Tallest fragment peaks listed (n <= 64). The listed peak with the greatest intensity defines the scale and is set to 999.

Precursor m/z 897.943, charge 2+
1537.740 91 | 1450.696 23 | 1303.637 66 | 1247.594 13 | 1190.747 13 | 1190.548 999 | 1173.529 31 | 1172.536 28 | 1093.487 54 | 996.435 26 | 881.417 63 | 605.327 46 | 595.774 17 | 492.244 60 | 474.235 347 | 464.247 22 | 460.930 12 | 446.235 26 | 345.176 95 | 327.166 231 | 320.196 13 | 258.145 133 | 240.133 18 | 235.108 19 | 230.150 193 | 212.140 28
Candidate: [+57.0215]-SISFIPPDGEFELMR (confidence 70%)
Precursor neutral mass: 1793.871 Da
Peak labels:
1537.740 91 = y13 | 1450.696 23 = y12 | 1303.637 66 = y11 | 1247.594 13 = b11 | 1190.747 13 = n/a | 1190.548 999 = y10 | 1173.529 31 = y10-NH3 | 1172.536 28 = y10-H2O | 1093.487 54 = y9 | 996.435 26 = y8 | 881.417 63 = y7 | 605.327 46 = b5 | 595.774 17 = y10 2+ | 492.244 60 = b4 | 474.235 347 = b4-H2O | 464.247 22 = a4 | 460.930 12 = n/a | 446.235 26 = n/a | 345.176 95 = b3 | 327.166 231 = b3-H2O | 320.196 13 = n/a | 258.145 133 = b2 | 240.133 18 = b2-H2O | 235.108 19 = internal-SF | 230.150 193 = a2 | 212.140 28 = n/a

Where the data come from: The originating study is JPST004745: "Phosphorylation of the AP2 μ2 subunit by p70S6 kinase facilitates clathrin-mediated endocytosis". The sample derives from Rattus rattus. Recorded for this sample: treatment: p70S6 kinase inhibitor. Digestion was done with trypsin. Mass spectrometer: LTQ Orbitrap Elite. Fragmentation method: HCD.